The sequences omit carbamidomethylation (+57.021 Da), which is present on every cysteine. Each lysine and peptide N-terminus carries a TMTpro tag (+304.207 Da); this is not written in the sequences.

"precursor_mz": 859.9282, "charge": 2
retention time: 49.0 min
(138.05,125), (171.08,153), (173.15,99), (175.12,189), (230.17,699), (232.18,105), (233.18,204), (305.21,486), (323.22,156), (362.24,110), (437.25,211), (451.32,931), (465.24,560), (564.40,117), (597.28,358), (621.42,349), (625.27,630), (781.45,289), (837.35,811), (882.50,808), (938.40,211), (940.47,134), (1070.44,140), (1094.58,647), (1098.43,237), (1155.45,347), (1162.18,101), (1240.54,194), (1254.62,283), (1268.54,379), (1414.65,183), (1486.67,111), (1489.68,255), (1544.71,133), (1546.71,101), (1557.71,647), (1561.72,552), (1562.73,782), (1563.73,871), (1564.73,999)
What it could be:
* CCPDTCGIK (secure)
Modifications: only the fixed ones
Calculated monoisotopic mass: 1717.8447 Da
Error: -1.6 ppm
Bond coverage: 7 of 8
Organism: Homo sapiens
Precursor neutral mass: 1717.842 Da
Stretches of unproven order: P3-D4
Peaks accounted for: 305.21 is whole tag; 437.25 is a(1); 451.32 is y(1); 465.24 is b(1); 564.40 is y(2); 597.28 is a(2); 621.42 is y(3); 625.27 is b(2); 781.45 is y(4); 837.35 is b(4); 882.50 is y(5); 938.40 is b(5); 1070.44 is a(6); 1094.58 is y(7); 1098.43 is b(6); 1155.45 is b(7); 1240.54 is a(8); 1254.62 is y(8); 1268.54 is b(8)

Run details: Sample organism: Homo sapiens. The digesting enzyme was trypsin. MS2 spectra: HCD, acquired on Orbitrap Exploris 480.